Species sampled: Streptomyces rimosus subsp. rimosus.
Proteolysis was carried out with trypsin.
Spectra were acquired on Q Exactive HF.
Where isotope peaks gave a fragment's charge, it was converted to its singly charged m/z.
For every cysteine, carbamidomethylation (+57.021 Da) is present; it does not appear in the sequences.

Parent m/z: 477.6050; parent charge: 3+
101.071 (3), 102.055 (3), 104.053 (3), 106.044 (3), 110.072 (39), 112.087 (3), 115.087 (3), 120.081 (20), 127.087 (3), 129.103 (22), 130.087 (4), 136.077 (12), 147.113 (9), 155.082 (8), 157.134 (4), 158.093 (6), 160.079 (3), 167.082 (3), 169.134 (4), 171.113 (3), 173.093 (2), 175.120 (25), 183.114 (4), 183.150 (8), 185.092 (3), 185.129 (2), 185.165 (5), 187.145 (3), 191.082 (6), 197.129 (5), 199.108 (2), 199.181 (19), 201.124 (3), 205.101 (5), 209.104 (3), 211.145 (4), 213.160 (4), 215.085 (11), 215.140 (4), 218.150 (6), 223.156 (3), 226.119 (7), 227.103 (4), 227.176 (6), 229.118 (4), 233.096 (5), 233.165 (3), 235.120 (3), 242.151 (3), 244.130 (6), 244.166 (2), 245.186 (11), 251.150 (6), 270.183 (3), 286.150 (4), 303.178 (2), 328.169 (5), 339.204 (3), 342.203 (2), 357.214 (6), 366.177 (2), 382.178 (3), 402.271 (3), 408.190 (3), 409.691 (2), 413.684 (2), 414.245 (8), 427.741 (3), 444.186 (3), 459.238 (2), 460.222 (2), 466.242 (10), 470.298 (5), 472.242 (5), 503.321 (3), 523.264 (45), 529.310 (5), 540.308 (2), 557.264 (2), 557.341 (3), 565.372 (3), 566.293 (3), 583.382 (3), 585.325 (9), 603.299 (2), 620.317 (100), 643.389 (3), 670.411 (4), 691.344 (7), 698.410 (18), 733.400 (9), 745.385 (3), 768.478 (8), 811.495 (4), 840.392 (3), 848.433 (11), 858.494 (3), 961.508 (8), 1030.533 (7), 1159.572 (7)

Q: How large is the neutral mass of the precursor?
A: First m/z − 1.00728, then × 3: 1429.793 Da.

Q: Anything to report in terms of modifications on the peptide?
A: The answer is no.

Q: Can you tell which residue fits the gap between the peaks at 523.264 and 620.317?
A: Delta = 97.053; match: proline (P) (residue mass 97.053).

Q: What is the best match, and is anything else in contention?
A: LLDKLDLPGYQR (0.99)

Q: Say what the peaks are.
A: 175.120: y(1), 303.178: y(2), 466.242: y(3), 523.264: y(4), 620.317: y(5), 733.400: y(6), 848.433: y(7), 961.508: y(8), 227.176: b(2), 342.203: b(3), 470.298: b(4), 583.382: b(5), 698.410: b(6), 811.495: b(7), 158.093: y(1)-NH3, 286.150: y(2)-NH3, 565.372: b(5)-H2O, 199.181: a(2), 670.411: a(6), 127.087: internal PG-CO, 155.082: internal PG, 183.150: internal LP-CO, 201.124: internal LD-CO, 211.145: internal LP, 229.118: internal LD, 244.130: internal DK, 357.214: internal LDK, 472.242: internal DKLD, 101.071: imm(Q), 112.087: imm(R-NH3), 136.077: imm(Y)

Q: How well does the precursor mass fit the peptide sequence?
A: The deviation from the calculated m/z of 477.6049 is +0.2 ppm.

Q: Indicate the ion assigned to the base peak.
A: m/z 620.317 represents y(5), namely the last 5 residues (PGYQR), charge 1+.

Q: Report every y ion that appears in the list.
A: y1, y2, y3, y4, y5, y6, y7 and y8.